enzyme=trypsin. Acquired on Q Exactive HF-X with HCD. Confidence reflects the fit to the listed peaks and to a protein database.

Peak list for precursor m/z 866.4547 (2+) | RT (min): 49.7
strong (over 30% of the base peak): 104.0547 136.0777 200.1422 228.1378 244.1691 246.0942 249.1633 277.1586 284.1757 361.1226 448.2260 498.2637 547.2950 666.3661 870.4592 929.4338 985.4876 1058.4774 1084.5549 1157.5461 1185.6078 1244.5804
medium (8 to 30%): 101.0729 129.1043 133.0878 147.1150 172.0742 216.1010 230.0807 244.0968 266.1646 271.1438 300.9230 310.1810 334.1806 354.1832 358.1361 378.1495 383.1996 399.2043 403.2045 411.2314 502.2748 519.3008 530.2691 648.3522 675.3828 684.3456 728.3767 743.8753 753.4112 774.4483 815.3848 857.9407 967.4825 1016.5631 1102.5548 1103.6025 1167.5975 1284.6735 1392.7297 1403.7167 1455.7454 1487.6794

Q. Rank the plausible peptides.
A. YIGNVTVN(+0.98)GFPGIDHK
Posterior probability: 0.99
Competing matches: none close

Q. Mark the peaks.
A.
- a2, 249.16
- y11, 1185.61
- y6, 666.37
- y9, 985.49
- y8, 870.46
- imm Y, 136.08
- y2, 284.18
- y10, 1084.55
- b5, 547.30
- b2, 277.16
- b4, 448.23
- y1, 147.12
- y14, 1455.75
- a5, 519.30
- y6-H2O, 648.35
- y3, 399.20
- GNV internal, 271.14
- y1-H2O, 129.10
- GN internal, 172.07
- b5-NH3, 530.27
- y14^2, 728.38
- y12, 1284.67
- PGID internal, 383.20
- y11-H2O, 1167.60
- b3, 334.18
- y9-H2O, 967.48
- precursor-NH3^2, 857.94
- y2-H2O, 266.16

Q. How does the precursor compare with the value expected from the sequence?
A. The deviation from the calculated m/z of 866.4387 is +18.5 ppm.

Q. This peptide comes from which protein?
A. Pyruvate carboxylase (CNY62_02285, A0A1D2LTM3, Brochothrix thermosphacta), residues 472 to 487; the same sequence is also encoded elsewhere (other genes: 1).

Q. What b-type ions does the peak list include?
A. b2, b3, b4 and b5.